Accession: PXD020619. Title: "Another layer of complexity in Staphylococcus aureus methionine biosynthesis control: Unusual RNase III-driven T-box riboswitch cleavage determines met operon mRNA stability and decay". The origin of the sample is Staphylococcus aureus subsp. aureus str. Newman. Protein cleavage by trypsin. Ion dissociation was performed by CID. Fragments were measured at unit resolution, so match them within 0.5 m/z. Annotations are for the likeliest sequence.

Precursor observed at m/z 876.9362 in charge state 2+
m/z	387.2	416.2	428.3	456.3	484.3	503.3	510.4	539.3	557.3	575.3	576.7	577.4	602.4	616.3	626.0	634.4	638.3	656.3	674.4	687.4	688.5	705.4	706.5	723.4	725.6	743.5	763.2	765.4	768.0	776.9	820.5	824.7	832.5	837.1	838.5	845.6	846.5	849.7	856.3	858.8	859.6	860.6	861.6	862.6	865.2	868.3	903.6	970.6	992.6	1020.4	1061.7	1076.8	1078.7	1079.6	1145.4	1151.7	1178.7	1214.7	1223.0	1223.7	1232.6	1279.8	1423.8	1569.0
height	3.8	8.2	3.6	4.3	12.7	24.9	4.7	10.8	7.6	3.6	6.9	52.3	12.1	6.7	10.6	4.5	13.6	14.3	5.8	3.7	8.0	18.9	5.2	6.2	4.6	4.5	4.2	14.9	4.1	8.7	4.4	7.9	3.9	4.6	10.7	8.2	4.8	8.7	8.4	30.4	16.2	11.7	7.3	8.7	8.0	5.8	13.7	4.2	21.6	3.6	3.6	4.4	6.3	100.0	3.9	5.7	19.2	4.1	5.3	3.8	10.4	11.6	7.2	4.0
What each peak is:
  416.2 y4+
  503.3 y5+ +S
  602.4 y6+ +V
  765.4 y7+ +Y
  992.6 y9+ +IN
  1079.6 y10+ +S
  1178.7 y11+ +V
  1279.8 y12+ +T
  1423.8 y14+ +GS
  776.9 y15++ +E
  387.2 b4+
  575.3 b6+ +ST
  674.4 b7+ +V
  1151.7 b11+
  1061.7 y10-H2O+
  456.3 b5-H2O+
  557.3 b6-H2O+
  656.3 b7-H2O+
  743.5 b8-H2O+
  970.6 b10-H2O+
  1232.6 b12-H2O+
Call: VTEGSTVSINYVSGSSR(+10)
Conf.: secure, 99%
Molecular formula: C66[13C]6H119N17[15N]4O29
Calculated monoisotopic mass: 1751.8565 Da
Mass error: +0.8 ppm
Bonds covered: 11 of 16
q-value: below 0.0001
Observed mass: 1751.858 Da
Order not fixed by the main ion series: V1-T2, I9-N10, G14-R17